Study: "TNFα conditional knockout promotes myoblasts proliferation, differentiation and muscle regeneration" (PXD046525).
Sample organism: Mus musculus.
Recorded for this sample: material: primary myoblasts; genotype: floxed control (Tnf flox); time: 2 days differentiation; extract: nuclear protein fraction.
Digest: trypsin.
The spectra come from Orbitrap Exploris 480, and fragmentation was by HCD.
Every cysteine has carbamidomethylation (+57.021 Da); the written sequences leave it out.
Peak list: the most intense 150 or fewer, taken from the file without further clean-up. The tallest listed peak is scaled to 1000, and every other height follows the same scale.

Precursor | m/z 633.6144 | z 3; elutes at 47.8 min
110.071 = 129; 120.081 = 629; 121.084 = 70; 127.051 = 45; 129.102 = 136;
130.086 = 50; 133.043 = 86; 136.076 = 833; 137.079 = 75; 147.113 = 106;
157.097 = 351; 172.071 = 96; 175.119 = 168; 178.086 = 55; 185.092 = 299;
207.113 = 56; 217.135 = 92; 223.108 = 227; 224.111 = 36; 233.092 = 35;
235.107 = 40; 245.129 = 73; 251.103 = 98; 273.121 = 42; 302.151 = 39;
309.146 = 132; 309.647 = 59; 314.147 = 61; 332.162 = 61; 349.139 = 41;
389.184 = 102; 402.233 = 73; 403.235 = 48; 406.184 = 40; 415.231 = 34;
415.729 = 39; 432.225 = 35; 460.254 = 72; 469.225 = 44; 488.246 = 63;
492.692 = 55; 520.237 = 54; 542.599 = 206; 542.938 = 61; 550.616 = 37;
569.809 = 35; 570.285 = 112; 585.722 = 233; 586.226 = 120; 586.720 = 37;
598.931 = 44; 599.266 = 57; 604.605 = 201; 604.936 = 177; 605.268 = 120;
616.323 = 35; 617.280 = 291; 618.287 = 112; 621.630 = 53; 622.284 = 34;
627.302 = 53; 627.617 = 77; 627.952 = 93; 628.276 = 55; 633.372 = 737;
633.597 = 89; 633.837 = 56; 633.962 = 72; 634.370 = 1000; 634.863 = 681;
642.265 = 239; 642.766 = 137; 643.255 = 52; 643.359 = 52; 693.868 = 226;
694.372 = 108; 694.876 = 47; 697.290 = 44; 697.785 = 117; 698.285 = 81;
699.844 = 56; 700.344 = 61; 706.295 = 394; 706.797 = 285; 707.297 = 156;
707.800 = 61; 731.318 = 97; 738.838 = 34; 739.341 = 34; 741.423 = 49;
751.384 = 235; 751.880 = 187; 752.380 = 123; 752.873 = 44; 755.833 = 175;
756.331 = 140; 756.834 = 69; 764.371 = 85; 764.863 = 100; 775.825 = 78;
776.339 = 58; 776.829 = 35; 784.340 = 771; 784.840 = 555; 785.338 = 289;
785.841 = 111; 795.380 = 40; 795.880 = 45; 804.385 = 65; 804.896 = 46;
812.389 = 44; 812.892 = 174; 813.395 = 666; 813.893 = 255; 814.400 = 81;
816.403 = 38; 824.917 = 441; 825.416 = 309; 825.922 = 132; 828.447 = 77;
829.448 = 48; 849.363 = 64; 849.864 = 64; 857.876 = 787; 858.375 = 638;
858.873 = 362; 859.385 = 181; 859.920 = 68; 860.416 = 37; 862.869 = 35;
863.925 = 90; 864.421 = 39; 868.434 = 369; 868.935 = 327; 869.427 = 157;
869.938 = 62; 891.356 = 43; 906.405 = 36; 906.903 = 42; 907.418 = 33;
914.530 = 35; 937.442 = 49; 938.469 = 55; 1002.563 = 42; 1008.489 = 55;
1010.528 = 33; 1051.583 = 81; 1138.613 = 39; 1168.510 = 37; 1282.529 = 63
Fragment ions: 175.119 -> y1, 406.184 -> y3, 520.237 -> y4, 617.280 -> y5, 309.146 -> y5(2+), 731.318 -> y6, 891.356 -> y7, 585.722 -> y10(2+), 642.265 -> y11(2+), 706.295 -> y12(2+), 755.833 -> y13(2+), 784.340 -> y14(2+), 857.876 -> y15(2+), 906.405 -> y16(2+), 604.605 -> y16(3+), 185.092 -> b2, 332.162 -> b3, 389.184 -> b4, 488.246 -> b5, 937.442 -> b9, 1008.489 -> b10, 1168.510 -> b11, 1282.529 -> b12, 697.290 -> y12-H2O(2+), 697.785 -> y12-NH3(2+), 775.825 -> y14-NH3(2+), 849.363 -> y15-NH3(2+), 314.147 -> b3-H2O, 157.097 -> a2, 460.254 -> a5, 627.617 -> precursor-H2O(3+), 217.135 -> int. PF-CO, 245.129 -> int. PF, 302.151 -> int. PFG, 432.225 -> int. FGVQ, 120.081 -> Imm-F, 133.043 -> Imm-C(cam), 121.084 -> Imm-F M+1, 309.647 -> y5(2+) M+1, 586.226 -> y10(2+) M+1, 604.936 -> y16(3+) M+1, 605.268 -> y16(3+) M+2, 618.287 -> y5 M+1, 627.952 -> precursor-H2O(3+) M+1, 642.766 -> y11(2+) M+1, 698.285 -> y12-NH3(2+) M+1, 706.797 -> y12(2+) M+1, 707.297 -> y12(2+) M+2, 707.800 -> y12(2+) M+3, 756.331 -> y13(2+) M+1, 756.834 -> y13(2+) M+2, 784.840 -> y14(2+) M+1, 785.338 -> y14(2+) M+2, 785.841 -> y14(2+) M+3, 849.864 -> y15-NH3(2+) M+1, 858.375 -> y15(2+) M+1, 858.873 -> y15(2+) M+2, 906.903 -> y16(2+) M+1
ID: SPFGVQIGEACNPNACR plus a sodium ion in place of a proton (+21.982 Da), site not determined
How sure: high
Other contenders: none
Source protein: Filamin-B (Flnb, Q80X90); Position in protein: 440-456; Protein's organism: Mus musculus; Precursor neutral mass: 1897.821 Da